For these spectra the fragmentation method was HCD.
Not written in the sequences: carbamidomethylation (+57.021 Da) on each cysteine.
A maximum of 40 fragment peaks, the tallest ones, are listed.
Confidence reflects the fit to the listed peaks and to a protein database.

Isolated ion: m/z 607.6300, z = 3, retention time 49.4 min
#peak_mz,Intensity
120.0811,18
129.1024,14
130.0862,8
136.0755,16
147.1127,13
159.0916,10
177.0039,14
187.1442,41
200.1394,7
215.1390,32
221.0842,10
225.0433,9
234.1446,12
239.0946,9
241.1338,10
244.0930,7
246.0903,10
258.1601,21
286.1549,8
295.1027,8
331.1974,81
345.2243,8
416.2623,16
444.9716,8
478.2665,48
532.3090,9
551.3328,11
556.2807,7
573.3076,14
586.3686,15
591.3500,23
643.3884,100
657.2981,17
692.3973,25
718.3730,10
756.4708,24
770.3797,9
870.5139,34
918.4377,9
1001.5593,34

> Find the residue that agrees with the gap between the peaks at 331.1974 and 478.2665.
The distance between the peaks is 147.0691, which fits the residue mass of phenylalanine (F), 147.0684.

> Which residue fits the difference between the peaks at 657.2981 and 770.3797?
Peak-to-peak difference 113.0816; matches leucine or isoleucine (L/I), residue mass 113.0841.

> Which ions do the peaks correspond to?
y1: 147.1127
y2: 234.1446
y3: 331.1974
y4: 478.2665
y5: 591.3500
y6: 692.3973
b2: 286.1549
b5: 657.2981
b6: 770.3797
y1-H2O: 129.1024
y1-NH3: 130.0862
a2: 258.1601
immonium F: 120.0811
immonium W: 159.0916

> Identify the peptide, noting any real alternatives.
WVQDQLDDETLFPSK
Estimated probability: 99%

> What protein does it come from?
MOB kinase activator 1A (MOB1A, Q9H8S9), residues 121 to 135 (not unique: other genes encoding it, 1).

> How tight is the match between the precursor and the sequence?
Expected m/z 607.6282; deviation +2.9 ppm.

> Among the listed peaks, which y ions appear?
y1, y2, y3, y4, y5 and y6.

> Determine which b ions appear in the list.
b2, b5 and b6.